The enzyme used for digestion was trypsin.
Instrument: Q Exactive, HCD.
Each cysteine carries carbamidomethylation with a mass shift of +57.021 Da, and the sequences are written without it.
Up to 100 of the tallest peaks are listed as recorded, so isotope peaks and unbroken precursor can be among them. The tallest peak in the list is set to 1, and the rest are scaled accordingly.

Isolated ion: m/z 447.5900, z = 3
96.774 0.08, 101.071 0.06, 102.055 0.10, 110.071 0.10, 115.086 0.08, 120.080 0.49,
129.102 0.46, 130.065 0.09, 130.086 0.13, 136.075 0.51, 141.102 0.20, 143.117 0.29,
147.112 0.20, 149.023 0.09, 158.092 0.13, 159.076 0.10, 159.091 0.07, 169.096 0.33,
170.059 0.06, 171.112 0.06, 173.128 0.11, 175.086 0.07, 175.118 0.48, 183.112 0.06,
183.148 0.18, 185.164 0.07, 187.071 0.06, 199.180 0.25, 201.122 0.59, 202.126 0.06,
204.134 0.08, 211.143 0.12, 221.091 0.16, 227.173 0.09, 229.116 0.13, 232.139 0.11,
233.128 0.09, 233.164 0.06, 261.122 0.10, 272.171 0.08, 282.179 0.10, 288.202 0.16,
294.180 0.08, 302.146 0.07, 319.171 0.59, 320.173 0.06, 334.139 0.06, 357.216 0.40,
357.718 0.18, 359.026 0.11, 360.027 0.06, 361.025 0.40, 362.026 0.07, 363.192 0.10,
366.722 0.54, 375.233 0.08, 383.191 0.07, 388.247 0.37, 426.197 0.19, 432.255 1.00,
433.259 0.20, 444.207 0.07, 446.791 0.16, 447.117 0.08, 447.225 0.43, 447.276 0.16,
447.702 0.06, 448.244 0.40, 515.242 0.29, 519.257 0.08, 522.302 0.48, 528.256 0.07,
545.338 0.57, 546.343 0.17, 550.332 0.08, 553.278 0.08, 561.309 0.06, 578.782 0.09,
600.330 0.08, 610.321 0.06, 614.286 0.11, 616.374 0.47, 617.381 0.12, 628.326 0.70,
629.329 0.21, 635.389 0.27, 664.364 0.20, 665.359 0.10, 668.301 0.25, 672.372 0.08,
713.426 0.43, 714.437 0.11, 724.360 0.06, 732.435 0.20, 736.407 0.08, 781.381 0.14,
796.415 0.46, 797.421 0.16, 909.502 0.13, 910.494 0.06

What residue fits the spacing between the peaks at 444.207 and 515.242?
Difference 71.035, in line with alanine (A) (residue mass 71.037).

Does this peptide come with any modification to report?
Yes, the peptide is modified: deamidation on N4.

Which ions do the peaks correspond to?
175.118 is y1+ +R, 232.139 is y2+ +G, 319.171 is y3+ +S, 432.255 is y4+ +L, 545.338 is y5+ +I, 616.374 is y6+ +A, 713.426 is y7+ +P, 357.216 is y7++, 444.207 is b4+, 515.242 is b5+ +A, 628.326 is b6+ +L, 363.192 is b7++ +P, 796.415 is b8+ +A, 909.502 is b9+ +I, 158.092 is y1-NH3+, 302.146 is y3-NH3+, 183.112 is b2-NH3+, 426.197 is b4-H2O+, 610.321 is b6-H2O+, 600.330 is a6+, 282.179 is internal-ALP, 102.055 is imm E, 320.173 is y3+ M+1, 357.718 is y7++ M+1, 433.259 is y4+ M+1, 546.343 is y5+ M+1, 617.381 is y6+ M+1, 629.329 is b6+ M+1, 797.421 is b8+ M+1

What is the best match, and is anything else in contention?
#1 KAEN[+0.9840]ALPAILSGR (confidence 95%)

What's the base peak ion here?
The peak at m/z 432.255 comes from y4+, that is, the last 4 residues (LSGR), charge 1+.